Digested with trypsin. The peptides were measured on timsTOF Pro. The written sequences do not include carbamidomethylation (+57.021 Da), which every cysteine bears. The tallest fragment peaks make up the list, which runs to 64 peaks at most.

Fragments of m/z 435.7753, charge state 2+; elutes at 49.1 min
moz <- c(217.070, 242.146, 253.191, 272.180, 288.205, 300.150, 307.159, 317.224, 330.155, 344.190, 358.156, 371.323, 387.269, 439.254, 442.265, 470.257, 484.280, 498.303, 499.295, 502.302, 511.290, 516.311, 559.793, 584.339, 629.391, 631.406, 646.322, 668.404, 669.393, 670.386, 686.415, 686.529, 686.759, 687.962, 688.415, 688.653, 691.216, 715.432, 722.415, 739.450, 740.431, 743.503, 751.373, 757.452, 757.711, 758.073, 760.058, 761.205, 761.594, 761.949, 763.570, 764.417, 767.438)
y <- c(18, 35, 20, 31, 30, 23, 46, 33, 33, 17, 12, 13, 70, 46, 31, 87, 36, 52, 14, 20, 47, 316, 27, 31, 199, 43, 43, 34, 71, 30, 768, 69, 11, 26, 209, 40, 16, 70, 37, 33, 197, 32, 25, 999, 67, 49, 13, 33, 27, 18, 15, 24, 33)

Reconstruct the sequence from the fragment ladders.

A precursor at m/z 435.7753 with charge 2+ means a neutral mass of 869.536 Da.

y ladder from the C-terminus, baseline water + proton = 19.018:
y2 288.205: +269.187 = a gap (could be L/I + R, in either order)
y3 387.269: +99.064 = V
y4 516.311: +129.042 = E
y5 629.391: +113.080 = L/I
y6 757.452: +128.061 = Q
Last y ion to MH+: 113.09 = L/I

b ions: N-terminus first, starting mass one proton (1.007):
b2 242.146: +241.139 = a gap (could be L/I + Q, in either order)
b4 484.280: +242.134 = a gap (could be E + L/I, or K + N, in either order)
Remaining mass between the last b ion and MH+ - H2O: 368.25 = a gap, not read here

These steps get as far as LQLEV[gap 269.187], leaving the gaps open. I and L are not distinguished.

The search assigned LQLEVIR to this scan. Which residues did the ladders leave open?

The gap of 269.187 is IR, calculated 269.185.
Its calculated mass is 869.533 Da, and the precursor gives 869.536.

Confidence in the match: 99%
Matched peaks: 288.205 = y2, 387.269 = y3, 516.311 = y4, 629.391 = y5, 757.452 = y6, 242.146 = b2, 484.280 = b4, 498.303 = y4-H2O, 499.295 = y4-NH3, 739.450 = y6-H2O, 740.431 = y6-NH3, 470.257 = internal-QLEV